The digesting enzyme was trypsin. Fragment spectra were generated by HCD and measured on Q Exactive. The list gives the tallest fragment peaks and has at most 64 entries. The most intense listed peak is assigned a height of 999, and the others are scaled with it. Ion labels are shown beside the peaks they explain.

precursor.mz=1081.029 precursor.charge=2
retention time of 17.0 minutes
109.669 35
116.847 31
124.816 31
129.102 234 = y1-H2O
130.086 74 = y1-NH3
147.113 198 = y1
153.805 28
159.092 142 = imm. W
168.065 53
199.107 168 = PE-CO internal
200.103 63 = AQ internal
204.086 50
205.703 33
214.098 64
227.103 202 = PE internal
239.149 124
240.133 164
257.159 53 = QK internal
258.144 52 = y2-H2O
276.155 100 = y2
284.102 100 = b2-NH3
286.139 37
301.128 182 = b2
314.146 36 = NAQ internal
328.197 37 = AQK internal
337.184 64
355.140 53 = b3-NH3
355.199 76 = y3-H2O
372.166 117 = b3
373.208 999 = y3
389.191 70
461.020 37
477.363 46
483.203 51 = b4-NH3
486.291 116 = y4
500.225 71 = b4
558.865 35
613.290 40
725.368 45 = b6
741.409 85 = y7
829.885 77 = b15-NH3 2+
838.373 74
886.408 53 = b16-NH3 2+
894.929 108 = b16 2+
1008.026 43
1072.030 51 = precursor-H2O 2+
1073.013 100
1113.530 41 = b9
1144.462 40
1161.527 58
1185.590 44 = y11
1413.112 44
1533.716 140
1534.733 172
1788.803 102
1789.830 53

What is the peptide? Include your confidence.
* WNAQKPHNHGYSPSALPEK (0.99)

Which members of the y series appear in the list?
y1, y2, y3, y4, y7 and y11.

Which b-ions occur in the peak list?
b2, b3, b4, b6, b9 and b16.